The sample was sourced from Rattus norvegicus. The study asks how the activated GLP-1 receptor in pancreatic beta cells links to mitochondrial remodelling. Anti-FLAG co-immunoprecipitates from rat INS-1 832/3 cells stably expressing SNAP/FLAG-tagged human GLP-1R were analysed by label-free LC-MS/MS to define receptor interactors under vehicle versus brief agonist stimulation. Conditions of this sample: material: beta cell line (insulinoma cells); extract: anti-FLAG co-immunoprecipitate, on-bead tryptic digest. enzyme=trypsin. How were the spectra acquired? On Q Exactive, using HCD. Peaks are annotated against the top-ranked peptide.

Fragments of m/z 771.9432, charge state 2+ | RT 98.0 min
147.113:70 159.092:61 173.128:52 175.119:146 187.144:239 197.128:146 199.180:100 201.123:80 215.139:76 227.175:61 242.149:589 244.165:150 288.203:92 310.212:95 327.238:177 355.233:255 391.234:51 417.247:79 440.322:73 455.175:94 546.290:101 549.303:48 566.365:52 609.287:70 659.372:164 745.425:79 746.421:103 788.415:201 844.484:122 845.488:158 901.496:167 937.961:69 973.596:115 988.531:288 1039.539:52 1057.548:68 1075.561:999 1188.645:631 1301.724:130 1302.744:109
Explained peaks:
m/z 175.119: y1+
m/z 288.203: y2+
m/z 417.247: y3+
m/z 546.290: y4+
m/z 659.372: y5+
m/z 788.415: y6+
m/z 901.496: y7+
m/z 988.531: y8+
m/z 1075.561: y9+
m/z 1188.645: y10+
m/z 1301.724: y11+
m/z 242.149: b3+
m/z 355.233: b4+
m/z 1057.548: y9-H2O+
m/z 327.238: a4+
m/z 173.128: internal-LS-CO
m/z 199.180: internal-LL-CO
m/z 201.123: internal-LS
m/z 227.175: internal-LL
Match: GALLLSSLELEELR
Est. probability: 99%
Chemical formula: C68H119N17O23 | Monoisotopic mass: 1541.8665 Da | Error: +3.5 ppm | Cleavages seen: 11 of 13 | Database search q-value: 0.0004 | Protein match: Golgin B1 (Golgb1, G3V6A8) | Location: 484-497